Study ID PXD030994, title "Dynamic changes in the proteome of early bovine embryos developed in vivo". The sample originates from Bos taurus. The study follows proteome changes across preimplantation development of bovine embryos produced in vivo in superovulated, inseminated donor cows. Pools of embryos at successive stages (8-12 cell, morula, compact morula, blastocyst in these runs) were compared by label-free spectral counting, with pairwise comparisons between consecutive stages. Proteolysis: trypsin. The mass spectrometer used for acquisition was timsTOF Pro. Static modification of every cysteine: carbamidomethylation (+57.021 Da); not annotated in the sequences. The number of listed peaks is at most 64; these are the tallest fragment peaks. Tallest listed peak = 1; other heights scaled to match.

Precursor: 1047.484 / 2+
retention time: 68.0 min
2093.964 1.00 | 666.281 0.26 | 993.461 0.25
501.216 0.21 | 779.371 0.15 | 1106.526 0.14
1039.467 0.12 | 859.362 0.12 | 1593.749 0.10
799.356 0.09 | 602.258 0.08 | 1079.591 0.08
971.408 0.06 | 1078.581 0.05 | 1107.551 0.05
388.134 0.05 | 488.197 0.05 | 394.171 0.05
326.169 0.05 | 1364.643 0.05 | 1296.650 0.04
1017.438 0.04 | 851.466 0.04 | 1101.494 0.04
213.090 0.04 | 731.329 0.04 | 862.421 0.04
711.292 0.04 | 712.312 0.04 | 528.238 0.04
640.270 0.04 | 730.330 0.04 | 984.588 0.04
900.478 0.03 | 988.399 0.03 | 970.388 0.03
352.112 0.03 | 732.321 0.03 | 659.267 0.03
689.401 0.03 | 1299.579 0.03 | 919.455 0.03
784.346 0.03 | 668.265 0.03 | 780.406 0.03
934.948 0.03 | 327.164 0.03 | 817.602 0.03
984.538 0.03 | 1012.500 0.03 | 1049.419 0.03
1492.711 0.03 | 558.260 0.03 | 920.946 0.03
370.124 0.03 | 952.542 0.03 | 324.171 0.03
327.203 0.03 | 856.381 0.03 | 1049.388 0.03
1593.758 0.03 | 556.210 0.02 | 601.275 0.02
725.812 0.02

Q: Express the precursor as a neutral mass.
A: Mass (neutral) 2092.953 Da, computed as (m/z − 1.00728) × 2.

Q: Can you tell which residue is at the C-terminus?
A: K, that is, lysine.

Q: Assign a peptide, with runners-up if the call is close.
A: EEEITQEEIDVLSNACSK, very high

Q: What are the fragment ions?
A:
370.124: b3-H2O
388.134: b3
394.171: y3
488.197: internal-TQEE
501.216: b4
602.258: b5
666.281: y6
712.312: b6-H2O
730.330: b6
779.371: y7
859.362: b7
970.388: b8-H2O
988.399: b8
993.461: y9
1101.494: b9
1364.643: y12
1492.711: y13
1593.749: y14
Likely co-fragmented peptide: NINADEAAAM[+15.9949]GAVYQAAALSK [z=2] - b5 528.238, b8 799.356, y11 1078.581, y13 1296.650